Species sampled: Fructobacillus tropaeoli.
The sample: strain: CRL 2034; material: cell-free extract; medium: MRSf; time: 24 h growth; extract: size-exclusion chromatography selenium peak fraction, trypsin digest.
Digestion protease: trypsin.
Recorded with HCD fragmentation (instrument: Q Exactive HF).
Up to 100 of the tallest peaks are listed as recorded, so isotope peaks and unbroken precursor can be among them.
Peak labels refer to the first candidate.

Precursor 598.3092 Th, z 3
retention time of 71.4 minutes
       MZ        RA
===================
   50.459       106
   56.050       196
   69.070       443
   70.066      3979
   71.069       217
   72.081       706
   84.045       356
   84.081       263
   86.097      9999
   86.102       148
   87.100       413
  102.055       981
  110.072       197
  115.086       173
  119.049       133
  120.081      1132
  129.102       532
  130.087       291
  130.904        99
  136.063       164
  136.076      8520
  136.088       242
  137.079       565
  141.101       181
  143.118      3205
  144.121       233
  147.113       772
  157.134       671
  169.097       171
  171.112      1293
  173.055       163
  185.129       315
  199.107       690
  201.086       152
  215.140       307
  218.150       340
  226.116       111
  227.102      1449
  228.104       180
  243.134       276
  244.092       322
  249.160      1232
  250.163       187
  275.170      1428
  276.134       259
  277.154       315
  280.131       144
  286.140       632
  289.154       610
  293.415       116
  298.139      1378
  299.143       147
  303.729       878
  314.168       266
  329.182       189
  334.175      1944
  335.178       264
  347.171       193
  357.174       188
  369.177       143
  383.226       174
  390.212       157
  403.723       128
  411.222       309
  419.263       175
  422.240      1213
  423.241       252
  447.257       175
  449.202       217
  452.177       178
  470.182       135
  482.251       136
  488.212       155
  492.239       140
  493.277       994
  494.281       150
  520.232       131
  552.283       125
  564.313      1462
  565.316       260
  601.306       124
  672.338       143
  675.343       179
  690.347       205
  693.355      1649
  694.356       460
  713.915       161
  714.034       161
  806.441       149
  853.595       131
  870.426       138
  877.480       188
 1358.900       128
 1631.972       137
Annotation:
y1 +K: 147.11
y2 +A: 218.15
y3 +G: 275.17
y4 +F: 422.24
y5 +A: 493.28
y6 +A: 564.31
y7 +E: 693.36
y8 +I: 806.44
y8++: 403.72
y9 +A: 877.48
b2 +GL: 171.11
b3 +Y: 334.18
b4 +I: 447.26
b7 +GDA: 690.35
y1-H2O: 129.10
y1-NH3: 130.09
y7-H2O: 675.34
b7-H2O: 672.34
a2: 143.12
a4: 419.26
int. AP-CO: 141.10
int. AI-CO: 157.13
int. AP: 169.10
int. GD: 173.06
int. AI: 185.13
int. PE-CO: 199.11
int. EA: 201.09
int. IE-CO: 215.14
int. PE: 227.10
int. IE: 243.13
int. GDA: 244.09
int. LY-CO: 249.16
int. AFG: 276.13
int. LY: 277.15
int. IGD: 286.14
int. APE: 298.14
int. EAI: 314.17
int. AAFG: 347.17
int. IGDA: 357.17
int. APEA: 369.18
int. PEAI: 411.22
int. YIGD: 449.20
Imm-P: 70.07
Imm-E-H2O: 84.05
Imm-K-NH3: 84.08
Imm-L/I: 86.10
Imm-E: 102.06
Imm-F: 120.08
Imm-Y: 136.08
Imm-P 13C: 71.07
Imm-L/I 13C: 87.10
Imm-Y 13C: 137.08
a2 13C: 144.12
int. PE 13C: 228.10
int. LY-CO 13C: 250.16
int. APE 13C: 299.14
b3 13C: 335.18
y4 13C: 423.24
y5 13C: 494.28
y6 13C: 565.32
y7 13C: 694.36
Candidate sequences:
  GLYIGDAPEAIEAAFGAK [0.99]
Bonds covered: 13 of 17
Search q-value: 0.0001